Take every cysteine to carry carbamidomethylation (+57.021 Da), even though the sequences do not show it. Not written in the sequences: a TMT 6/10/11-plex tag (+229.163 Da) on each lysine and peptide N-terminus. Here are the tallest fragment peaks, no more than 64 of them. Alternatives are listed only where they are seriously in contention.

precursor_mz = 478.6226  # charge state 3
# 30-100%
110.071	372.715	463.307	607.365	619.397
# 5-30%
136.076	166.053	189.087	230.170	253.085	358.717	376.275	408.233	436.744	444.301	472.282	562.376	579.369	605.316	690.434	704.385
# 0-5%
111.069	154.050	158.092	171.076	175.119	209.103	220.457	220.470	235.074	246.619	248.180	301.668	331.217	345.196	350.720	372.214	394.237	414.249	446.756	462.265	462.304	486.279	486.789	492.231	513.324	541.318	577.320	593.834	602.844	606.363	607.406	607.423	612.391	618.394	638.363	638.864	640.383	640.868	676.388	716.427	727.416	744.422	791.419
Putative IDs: {"TLYHAGVSK": "99%"}
Mods: only the fixed ones; Molecular formula: C60[13C]8H110N14[15N]2O17; Monoisotopic mass: 1432.8444 Da; Organism: Oceanidesulfovibrio marinus; Neutral mass: 1432.846 Da; Residues whose order the peaks leave open: none
Peak annotations: {"110.07": "Imm-H", "136.08": "Imm-Y", "209.10": "HA internal", "230.17": "cleaved tag", "331.22": "b1", "372.72": "b4(2+)", "376.28": "y1", "408.23": "b5(2+)", "414.25": "y6(2+)", "436.74": "b6(2+)", "444.30": "b2", "463.31": "y2", "486.28": "b7(2+)", "562.38": "y3", "579.37": "a3", "607.37": "b3", "619.40": "y4", "690.43": "y5", "716.43": "a4", "744.42": "b4"}

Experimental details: The specimen is from Oceanidesulfovibrio marinus. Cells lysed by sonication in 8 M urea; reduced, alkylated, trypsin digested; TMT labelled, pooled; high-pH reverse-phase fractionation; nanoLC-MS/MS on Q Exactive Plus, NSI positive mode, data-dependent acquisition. Sample details: run type: fraction series; strain: CS1; material: cells. Protein cleavage by trypsin. These are HCD spectra acquired on Q Exactive Plus.